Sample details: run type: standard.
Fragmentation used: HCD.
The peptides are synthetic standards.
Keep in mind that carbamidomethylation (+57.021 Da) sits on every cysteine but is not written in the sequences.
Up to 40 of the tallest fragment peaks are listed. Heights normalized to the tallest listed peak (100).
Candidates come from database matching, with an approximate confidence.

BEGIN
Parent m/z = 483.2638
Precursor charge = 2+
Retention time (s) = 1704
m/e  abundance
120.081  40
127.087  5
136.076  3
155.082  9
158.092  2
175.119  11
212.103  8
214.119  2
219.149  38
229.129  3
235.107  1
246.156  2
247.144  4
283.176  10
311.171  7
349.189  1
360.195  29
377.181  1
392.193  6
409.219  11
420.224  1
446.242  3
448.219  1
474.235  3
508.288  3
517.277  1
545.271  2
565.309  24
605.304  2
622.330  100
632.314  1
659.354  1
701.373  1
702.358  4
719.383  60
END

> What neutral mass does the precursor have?
It comes to 964.513 Da, via (m/z − 1.00728) × 2.

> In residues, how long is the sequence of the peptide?
It contains 9 residues.

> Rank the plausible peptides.
FVPGGVYAR
Est. probability: 0.99

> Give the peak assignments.
120.081 immonium F, 127.087 int PG-CO, 136.076 immonium Y, 155.082 int PG, 158.092 y1-NH3, 175.119 y1, 212.103 int PGG, 214.119 int GGV, 219.149 a2, 235.107 int YA, 246.156 y2, 247.144 b2, 311.171 int VPGG, 360.195 y7++, 377.181 int GGVY, 392.193 y3-NH3, 409.219 y3, 474.235 int PGGVY, 508.288 y4, 545.271 int PGGVYA, 565.309 y5, 605.304 y6-NH3, 622.330 y6, 702.358 b7-H2O, 719.383 y7

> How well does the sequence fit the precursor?
A theoretical m/z of 483.2638 puts the error at 0.0 ppm.

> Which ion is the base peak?
The signal at m/z 622.330 corresponds to y6, namely the last 6 residues (GGVYAR), charge 1+.

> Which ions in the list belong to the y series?
y1, y2, y3, y4, y5, y6 and y7.